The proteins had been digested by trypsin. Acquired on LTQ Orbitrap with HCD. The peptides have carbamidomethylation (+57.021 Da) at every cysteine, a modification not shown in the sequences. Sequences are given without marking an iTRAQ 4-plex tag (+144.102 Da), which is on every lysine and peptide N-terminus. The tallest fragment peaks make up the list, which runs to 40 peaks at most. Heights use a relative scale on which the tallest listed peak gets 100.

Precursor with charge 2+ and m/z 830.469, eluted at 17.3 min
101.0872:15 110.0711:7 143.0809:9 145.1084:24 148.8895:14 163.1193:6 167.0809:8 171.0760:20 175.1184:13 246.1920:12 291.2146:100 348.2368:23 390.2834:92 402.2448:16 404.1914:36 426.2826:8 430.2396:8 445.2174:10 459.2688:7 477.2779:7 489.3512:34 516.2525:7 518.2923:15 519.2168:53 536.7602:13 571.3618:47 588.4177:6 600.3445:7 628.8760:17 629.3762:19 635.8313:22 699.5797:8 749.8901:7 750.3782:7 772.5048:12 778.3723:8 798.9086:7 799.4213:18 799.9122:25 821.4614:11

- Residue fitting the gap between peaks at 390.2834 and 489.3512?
  Taking the difference yields 99.0678, in agreement with valine (V), residue mass 99.0684.

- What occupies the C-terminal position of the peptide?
  It is lysine (K).

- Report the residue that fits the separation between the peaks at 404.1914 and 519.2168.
  The spacing comes out at 115.0254. That corresponds to aspartate (D), residue mass 115.0269.

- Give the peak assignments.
  145.11: tag ion
291.21: y1
390.28: y2
404.19: b3
489.35: y3
519.22: b4
536.76: b9(2+)
571.36: y9(2+)
588.42: y4
628.88: y10(2+)
629.38: y10(2+) isotope
635.83: b11(2+)
772.50: y6
821.46: p-18(2+)

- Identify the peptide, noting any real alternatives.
  - SGDDVRNPSVVVK (99%)

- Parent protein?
  Collagen alpha-3(VI) chain (COL6A3, P12111), residues 1144 to 1156.

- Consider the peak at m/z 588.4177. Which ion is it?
  mz=588.4177; ion=y4; description=the last 4 residues (VVVK), charge 1+

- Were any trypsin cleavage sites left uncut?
  No cut occurred after R6, so the count is 1.